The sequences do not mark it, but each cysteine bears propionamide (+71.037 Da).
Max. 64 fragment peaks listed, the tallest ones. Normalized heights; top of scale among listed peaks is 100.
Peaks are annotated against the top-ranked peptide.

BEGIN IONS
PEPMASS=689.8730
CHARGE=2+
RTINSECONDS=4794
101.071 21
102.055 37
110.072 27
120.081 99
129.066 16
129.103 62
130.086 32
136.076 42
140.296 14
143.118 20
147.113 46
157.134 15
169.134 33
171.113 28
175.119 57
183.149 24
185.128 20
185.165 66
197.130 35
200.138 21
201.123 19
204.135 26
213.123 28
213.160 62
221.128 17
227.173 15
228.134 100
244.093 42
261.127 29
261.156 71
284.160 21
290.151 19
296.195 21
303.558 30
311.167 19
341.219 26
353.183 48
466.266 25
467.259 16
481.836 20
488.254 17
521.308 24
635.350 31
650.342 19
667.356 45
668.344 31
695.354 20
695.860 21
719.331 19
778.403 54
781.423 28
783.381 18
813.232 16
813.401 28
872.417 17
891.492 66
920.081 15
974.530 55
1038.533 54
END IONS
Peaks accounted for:
- 147.11: y1+
- 204.14: y2+
- 261.16: y3+
- 521.31: y5+
- 635.35: y6+
- 778.40: y7+
- 891.49: y8+
- 1038.53: y9+
- 228.13: b3+
- 341.22: b4+
- 488.25: b5+
- 129.10: y1-H2O+
- 130.09: y1-NH3+
- 974.53: y9-CH4SO+
- 200.14: a3+
- 120.08: F immonium
Assignment: GGLLM[Oxidation]LE[Methyl]NFIGGK - very likely
Elemental formula: C62H103N15O18S
Calculated monoisotopic mass: 1377.7326 Da
Explained intensity: 40%
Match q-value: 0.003
Protein match: 2-aminomuconic semialdehyde dehydrogenase (ALDH8A1, Q0P5F9)
Position in protein: 5-17
Precursor neutral mass: 1377.731 Da
Order not shown by the fragments: G1-L3, F9-I10

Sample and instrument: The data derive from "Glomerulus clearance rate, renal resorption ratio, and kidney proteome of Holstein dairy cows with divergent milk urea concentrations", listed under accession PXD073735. The sample derives from Bos taurus. Conditions of this sample: strain: German Holstein; material: kidney cortex and medulla; medium: total mixed ration, 15% crude protein. The peptides result from digestion with trypsin. The instrument was Q Exactive HF.